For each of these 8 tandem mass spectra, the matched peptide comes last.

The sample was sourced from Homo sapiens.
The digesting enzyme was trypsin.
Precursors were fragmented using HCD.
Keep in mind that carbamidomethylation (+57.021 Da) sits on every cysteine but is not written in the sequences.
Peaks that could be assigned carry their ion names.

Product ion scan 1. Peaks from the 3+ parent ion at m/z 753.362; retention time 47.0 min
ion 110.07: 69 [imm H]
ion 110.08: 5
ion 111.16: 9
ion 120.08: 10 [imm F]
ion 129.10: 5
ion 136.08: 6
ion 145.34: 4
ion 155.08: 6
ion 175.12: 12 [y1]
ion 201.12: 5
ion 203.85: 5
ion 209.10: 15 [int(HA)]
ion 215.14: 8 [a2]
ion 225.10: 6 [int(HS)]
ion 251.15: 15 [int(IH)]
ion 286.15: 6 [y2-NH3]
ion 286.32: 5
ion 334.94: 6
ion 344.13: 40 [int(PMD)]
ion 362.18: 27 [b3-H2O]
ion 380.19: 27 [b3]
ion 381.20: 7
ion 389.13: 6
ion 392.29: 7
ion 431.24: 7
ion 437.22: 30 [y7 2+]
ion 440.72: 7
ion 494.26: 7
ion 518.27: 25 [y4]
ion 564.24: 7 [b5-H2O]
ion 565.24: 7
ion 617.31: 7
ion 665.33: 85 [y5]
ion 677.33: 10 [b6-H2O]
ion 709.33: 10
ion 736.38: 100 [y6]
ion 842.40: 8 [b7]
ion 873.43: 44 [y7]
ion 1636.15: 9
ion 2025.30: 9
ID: EIHSDIFSPMDIHAFSQQR [high]
Bonds covered: 7 of 18; Protein: Low-density lipoprotein receptor-related protein 6 (LRP6, O75581); Organism: Homo sapiens

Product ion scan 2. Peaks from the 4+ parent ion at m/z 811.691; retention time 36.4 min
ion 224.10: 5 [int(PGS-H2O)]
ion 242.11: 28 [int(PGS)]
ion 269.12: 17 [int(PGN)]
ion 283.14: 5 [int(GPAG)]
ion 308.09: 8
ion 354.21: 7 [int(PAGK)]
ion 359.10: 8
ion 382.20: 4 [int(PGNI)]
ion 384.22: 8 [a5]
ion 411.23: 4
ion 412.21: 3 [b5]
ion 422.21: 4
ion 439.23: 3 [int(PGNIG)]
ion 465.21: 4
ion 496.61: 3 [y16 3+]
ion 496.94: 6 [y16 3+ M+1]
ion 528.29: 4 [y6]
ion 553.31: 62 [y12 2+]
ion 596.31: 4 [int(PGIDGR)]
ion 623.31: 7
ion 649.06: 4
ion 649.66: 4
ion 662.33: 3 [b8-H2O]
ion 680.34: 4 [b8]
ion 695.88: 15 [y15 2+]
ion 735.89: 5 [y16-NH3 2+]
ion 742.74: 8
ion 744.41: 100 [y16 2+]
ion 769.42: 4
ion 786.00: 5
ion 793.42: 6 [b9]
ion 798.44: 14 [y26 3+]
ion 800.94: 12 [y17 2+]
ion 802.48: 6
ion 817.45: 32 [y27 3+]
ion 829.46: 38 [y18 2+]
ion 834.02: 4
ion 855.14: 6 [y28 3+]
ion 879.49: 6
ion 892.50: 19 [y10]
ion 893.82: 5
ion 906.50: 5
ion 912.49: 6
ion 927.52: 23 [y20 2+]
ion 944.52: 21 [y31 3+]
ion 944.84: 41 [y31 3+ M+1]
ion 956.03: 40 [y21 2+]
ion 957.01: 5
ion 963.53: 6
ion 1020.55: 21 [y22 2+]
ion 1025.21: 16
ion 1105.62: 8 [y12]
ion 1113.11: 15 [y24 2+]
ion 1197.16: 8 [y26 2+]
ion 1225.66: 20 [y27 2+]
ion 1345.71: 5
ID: GLPGSPGNIGPAGKEGPVGLPGIDGRPGPIGPAGAR picked at isotope +1 [high]
Bonds covered: 15 of 35; Protein: Collagen alpha-2(I) chain (COL1A2, P08123); Organism: Homo sapiens

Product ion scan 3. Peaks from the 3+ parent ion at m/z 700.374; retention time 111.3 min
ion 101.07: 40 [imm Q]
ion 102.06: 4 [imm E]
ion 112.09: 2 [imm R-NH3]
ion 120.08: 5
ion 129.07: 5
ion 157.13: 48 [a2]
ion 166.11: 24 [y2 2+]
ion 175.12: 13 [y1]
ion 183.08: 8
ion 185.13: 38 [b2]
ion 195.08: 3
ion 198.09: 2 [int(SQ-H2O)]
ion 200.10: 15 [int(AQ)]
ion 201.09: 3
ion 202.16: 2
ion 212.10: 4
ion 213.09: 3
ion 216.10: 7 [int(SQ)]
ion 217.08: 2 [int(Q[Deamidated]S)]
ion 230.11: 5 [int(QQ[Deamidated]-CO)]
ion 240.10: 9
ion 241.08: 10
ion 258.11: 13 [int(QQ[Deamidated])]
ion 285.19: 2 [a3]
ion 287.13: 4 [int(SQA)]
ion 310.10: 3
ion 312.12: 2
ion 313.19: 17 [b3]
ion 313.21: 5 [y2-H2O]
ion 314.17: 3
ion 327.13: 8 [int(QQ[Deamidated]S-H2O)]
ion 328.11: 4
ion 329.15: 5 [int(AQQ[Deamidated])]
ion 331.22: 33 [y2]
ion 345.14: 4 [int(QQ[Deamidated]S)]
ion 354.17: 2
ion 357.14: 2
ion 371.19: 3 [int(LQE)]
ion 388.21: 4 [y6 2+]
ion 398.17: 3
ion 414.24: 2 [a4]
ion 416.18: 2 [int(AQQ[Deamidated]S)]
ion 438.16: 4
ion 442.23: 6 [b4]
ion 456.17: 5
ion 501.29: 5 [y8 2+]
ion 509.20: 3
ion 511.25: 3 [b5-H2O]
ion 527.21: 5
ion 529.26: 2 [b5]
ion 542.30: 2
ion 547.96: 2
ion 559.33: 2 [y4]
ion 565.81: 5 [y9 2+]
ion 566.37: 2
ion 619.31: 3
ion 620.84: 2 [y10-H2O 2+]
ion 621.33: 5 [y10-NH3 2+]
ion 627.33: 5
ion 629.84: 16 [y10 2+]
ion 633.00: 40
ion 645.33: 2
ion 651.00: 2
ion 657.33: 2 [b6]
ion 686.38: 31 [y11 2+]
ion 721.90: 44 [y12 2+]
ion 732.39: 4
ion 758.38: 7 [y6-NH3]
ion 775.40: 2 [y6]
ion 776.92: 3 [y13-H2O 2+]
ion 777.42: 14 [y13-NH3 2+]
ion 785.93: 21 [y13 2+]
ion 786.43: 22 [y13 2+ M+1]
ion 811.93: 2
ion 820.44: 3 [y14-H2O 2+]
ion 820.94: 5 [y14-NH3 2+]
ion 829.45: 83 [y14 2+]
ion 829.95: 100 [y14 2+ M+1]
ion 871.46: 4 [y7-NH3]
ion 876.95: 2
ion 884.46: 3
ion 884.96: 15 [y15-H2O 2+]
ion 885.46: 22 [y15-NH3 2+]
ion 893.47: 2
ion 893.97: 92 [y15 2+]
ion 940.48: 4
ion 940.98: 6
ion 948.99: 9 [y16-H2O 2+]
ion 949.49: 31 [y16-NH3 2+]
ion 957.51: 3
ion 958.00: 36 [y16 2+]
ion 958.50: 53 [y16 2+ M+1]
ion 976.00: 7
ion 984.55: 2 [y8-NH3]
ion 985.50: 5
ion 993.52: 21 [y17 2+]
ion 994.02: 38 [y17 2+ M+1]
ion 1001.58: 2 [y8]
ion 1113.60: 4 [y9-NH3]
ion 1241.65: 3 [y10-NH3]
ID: LAQQ[Deamidated]SQALQELISELDRR [high]
Bonds covered: 14 of 17; Protein: E3 ubiquitin-protein ligase TRIM21 (TRIM21, P19474); Organism: Homo sapiens

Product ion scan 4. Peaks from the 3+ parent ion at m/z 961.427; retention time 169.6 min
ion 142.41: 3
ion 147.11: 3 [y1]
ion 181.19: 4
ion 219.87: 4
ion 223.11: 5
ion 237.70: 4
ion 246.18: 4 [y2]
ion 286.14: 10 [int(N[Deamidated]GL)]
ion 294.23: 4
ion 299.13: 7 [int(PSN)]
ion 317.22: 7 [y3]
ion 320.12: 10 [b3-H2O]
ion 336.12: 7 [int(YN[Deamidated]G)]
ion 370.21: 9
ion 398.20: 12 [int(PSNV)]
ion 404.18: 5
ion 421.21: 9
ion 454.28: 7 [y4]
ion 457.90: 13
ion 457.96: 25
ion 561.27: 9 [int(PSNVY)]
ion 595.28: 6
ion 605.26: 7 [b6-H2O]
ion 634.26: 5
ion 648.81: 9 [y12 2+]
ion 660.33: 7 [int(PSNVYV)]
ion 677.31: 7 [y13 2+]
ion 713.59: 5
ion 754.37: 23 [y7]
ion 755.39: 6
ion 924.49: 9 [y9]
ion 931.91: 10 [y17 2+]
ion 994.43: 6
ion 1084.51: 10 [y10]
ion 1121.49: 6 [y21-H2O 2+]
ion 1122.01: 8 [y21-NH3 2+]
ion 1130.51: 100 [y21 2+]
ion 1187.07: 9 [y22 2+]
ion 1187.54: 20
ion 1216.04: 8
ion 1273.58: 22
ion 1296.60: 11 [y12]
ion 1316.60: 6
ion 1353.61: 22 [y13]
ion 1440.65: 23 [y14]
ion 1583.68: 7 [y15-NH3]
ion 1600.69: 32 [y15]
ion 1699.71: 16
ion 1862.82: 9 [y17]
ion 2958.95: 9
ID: SSYN[Deamidated]GLPSNVYVCSGPDCGLGNEHAVK [very high]
Bonds covered: 14 of 26; Protein: Rab proteins geranylgeranyltransferase component A 2 (CHML, P26374); Organism: Homo sapiens

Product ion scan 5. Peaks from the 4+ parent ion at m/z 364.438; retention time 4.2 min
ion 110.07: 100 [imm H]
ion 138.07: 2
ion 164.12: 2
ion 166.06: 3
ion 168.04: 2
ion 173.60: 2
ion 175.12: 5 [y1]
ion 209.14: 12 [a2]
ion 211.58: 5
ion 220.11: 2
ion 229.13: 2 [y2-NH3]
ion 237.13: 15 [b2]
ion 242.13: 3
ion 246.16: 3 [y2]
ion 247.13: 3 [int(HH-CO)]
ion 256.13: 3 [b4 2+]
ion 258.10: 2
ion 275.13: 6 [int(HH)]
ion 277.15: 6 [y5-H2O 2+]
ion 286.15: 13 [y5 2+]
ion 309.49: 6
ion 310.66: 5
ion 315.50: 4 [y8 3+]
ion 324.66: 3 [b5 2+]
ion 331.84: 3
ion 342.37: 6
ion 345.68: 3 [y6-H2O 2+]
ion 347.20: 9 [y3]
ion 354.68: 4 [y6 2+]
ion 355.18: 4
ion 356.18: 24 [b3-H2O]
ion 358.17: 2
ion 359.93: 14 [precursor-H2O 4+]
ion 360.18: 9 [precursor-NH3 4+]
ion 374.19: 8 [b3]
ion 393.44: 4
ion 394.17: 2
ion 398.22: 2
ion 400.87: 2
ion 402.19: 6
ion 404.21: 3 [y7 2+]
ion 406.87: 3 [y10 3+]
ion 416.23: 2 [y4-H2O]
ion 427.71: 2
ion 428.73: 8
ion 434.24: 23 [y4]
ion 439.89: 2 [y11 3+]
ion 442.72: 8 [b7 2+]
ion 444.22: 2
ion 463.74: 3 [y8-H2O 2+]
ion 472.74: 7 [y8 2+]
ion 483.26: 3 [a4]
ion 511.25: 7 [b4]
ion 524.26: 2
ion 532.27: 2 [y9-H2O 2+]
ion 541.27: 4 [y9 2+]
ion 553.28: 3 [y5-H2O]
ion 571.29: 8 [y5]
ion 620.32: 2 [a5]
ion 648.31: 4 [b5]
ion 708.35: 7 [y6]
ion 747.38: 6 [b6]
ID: HVHHHVHHSTAR [very high]
Bonds covered: 11 of 11; Protein: Axin-1 (AXIN1, O15169); Organism: Homo sapiens

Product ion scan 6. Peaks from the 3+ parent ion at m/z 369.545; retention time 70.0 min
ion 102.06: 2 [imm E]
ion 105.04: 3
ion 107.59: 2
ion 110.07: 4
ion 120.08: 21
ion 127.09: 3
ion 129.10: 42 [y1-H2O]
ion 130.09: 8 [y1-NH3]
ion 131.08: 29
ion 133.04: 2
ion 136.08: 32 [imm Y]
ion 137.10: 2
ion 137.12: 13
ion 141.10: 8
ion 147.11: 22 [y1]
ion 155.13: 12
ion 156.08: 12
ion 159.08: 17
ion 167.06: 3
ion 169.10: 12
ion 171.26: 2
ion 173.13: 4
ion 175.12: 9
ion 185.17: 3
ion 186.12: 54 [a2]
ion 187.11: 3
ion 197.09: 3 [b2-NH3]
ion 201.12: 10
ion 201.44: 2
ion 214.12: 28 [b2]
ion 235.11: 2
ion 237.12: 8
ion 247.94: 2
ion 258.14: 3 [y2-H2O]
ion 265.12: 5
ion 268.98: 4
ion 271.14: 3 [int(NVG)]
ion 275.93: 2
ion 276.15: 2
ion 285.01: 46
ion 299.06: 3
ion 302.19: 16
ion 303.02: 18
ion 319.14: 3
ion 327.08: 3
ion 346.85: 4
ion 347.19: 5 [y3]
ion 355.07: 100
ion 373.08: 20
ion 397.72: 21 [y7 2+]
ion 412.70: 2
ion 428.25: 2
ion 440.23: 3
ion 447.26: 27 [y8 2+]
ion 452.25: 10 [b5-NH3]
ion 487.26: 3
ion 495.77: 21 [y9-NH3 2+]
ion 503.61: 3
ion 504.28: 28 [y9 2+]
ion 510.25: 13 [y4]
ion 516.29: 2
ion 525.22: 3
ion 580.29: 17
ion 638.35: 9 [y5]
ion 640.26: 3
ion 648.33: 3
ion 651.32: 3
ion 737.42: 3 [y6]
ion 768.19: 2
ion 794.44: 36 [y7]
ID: VNVGVKYAEK [very high]
Bonds covered: 8 of 9; Protein: Calponin-1 (CNN1, P51911); Organism: Homo sapiens

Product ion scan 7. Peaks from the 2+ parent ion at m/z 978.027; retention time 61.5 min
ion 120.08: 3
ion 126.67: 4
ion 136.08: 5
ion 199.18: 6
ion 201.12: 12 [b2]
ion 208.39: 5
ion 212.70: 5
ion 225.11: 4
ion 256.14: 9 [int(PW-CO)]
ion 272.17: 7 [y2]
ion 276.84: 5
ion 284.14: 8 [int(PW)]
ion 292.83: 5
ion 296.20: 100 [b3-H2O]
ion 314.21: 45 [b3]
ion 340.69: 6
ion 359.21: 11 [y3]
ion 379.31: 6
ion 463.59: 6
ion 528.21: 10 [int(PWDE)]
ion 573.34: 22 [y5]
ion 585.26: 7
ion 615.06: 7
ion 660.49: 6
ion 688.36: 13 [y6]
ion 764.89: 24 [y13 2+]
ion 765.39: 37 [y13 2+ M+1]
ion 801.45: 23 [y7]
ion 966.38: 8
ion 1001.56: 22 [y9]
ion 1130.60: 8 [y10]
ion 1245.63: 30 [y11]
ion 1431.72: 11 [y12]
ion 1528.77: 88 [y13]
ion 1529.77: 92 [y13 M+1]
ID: LSILPWDESILDTLSPR [very high]
Bonds covered: 12 of 16; Protein: 1-acylglycerol-3-phosphate O-acyltransferase PNPLA3 (PNPLA3, Q9NST1); Organism: Homo sapiens

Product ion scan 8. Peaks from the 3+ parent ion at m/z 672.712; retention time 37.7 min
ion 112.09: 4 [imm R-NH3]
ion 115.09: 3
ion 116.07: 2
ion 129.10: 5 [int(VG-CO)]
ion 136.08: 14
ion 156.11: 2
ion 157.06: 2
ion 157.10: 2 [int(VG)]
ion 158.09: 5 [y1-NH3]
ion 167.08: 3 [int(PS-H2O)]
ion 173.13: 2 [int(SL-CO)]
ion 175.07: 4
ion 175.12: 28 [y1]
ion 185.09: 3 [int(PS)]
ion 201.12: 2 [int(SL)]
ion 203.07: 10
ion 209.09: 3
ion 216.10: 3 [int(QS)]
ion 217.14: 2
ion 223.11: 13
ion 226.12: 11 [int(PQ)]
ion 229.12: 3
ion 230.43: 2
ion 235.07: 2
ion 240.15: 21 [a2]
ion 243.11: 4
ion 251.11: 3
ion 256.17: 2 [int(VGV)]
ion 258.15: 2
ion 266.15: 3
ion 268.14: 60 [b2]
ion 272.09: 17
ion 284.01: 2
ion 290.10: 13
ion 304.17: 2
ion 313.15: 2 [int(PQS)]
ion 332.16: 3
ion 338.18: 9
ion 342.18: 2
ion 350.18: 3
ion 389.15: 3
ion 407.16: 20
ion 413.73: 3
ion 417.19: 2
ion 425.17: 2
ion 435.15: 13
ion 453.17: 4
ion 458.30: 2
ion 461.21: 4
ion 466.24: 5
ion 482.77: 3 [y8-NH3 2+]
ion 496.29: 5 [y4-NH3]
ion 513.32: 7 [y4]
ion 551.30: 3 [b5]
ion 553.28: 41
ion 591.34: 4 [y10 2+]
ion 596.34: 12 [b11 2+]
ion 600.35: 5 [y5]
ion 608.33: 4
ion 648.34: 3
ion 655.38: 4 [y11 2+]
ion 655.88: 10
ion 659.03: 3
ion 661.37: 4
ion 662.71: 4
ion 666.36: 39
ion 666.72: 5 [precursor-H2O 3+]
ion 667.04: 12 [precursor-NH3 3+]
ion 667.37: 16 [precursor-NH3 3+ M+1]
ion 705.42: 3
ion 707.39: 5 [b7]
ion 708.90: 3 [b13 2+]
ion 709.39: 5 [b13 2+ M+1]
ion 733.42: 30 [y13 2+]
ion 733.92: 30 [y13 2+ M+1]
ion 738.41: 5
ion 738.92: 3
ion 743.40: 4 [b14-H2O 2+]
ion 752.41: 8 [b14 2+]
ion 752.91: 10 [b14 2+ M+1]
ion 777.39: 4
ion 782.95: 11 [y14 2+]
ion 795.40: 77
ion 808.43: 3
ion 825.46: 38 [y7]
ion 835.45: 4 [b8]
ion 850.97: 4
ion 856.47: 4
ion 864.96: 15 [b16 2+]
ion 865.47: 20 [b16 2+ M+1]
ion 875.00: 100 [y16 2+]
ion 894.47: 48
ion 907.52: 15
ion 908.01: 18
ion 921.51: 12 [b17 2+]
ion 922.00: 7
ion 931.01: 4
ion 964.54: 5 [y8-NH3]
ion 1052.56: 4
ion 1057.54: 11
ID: [Gln->pyro-Glu]-QRPSVGVQSLRPQSPQLR [very high]
Bonds covered: 10 of 17